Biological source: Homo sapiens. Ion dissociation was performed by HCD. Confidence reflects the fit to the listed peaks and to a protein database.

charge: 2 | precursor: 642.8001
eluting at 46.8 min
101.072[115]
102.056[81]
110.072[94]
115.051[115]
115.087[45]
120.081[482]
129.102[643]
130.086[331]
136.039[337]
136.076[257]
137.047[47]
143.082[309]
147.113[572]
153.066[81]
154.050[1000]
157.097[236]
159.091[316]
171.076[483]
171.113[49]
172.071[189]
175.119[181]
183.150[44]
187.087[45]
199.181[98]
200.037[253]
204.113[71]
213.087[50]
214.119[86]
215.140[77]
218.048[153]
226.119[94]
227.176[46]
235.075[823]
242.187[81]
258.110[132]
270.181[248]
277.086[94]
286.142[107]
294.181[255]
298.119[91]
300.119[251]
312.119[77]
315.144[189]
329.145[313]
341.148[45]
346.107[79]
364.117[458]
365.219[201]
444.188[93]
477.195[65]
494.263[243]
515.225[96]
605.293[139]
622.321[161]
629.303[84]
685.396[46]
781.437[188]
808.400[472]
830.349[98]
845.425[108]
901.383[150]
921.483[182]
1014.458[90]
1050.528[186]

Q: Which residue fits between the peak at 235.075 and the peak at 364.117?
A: Delta = 129.042; match: glutamate (E) (residue mass 129.043).

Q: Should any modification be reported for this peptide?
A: Yes. Modification(s): oxidation on M2.

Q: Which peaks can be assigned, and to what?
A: 147.113 -> y(1) +K, 294.181 -> y(2) +F, 365.219 -> y(3) +A, 494.263 -> y(4) +E, 622.321 -> y(5) +Q, 808.400 -> y(6) +W, 921.483 -> y(7) +L, 1050.528 -> y(8) +E, 235.075 -> b(2) +SM(+15.99), 364.117 -> b(3) +E, 129.102 -> y(1)-H2O, 130.086 -> y(1)-NH3, 605.293 -> y(5)-NH3, 171.076 -> b(2)-CH4SO, 300.119 -> b(3)-CH4SO, 346.107 -> b(3)-H2O, 329.145 -> internal QEA, 444.188 -> internal WQE, 515.225 -> internal WQEA, 101.072 -> Imm-Q, 102.056 -> Imm-E, 120.081 -> Imm-F, 159.091 -> Imm-W

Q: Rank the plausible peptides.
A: SM(+15.99)ELWQEAFK (0.99)

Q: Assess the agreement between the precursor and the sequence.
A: Theory gives m/z 642.8001; the error is then 0.0 ppm.